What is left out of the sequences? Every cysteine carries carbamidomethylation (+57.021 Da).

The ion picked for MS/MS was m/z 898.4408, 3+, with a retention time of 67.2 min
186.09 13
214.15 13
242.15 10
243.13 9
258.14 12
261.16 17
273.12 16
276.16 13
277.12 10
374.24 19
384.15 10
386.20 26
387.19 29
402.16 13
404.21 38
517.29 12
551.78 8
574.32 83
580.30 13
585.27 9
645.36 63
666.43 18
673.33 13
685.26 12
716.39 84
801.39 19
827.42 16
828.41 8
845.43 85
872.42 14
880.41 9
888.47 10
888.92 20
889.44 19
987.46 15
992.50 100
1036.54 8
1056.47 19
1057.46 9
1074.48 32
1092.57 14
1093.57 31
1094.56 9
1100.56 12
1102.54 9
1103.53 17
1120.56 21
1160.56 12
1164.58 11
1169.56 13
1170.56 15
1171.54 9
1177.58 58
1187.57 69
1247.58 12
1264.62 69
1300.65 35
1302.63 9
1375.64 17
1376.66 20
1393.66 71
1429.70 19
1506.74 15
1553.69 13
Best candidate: IKDMNAQADSLIESGQFEAAGIQEK
Match confidence: high, 99%
Chemical formula: C114H185N31O42S
Matched intensity: 82%
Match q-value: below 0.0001
Measured neutral mass: 2692.301 Da
Order not shown by the fragments: I1-M4, N5-A6, E24-K25
Peak annotations: 186.09 is int NA, 214.15 is int IQ-28, 242.15 is int IQ, 243.13 is int IE, 258.14 is y_2-18, 273.12 is int SGQ, 276.16 is y_2, 277.12 is int FE, 386.20 is y_3-18, 387.19 is y_3-17, 402.16 is int QADS, 404.21 is y_3, 517.29 is y_4, 551.78 is y_10-18^2, 574.32 is y_5, 585.27 is b_5-17, 645.36 is y_6, 673.33 is b_6, 716.39 is y_7, 801.39 is b_7, 827.42 is y_8-18, 828.41 is y_8-17, 845.43 is y_8, 872.42 is b_8, 987.46 is b_9, 992.50 is y_9, 1056.47 is b_10-18, 1057.46 is b_10-17, 1074.48 is b_10, 1102.54 is y_10-18, 1103.53 is y_21^2, 1120.56 is y_10, 1160.56 is y_11-17, 1169.56 is b_11-18, 1170.56 is b_11-18+i, 1177.58 is y_11, 1187.57 is b_11, 1247.58 is y_12-17, 1264.62 is y_12, 1300.65 is b_12, 1375.64 is y_13-18, 1393.66 is y_13, 1429.70 is b_13, 1506.74 is y_14

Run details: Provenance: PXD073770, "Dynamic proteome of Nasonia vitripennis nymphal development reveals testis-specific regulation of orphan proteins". The specimen is from Nasonia vitripennis. Peptides were generated by digestion with trypsin. For these measurements the instrument was Q Exactive HF.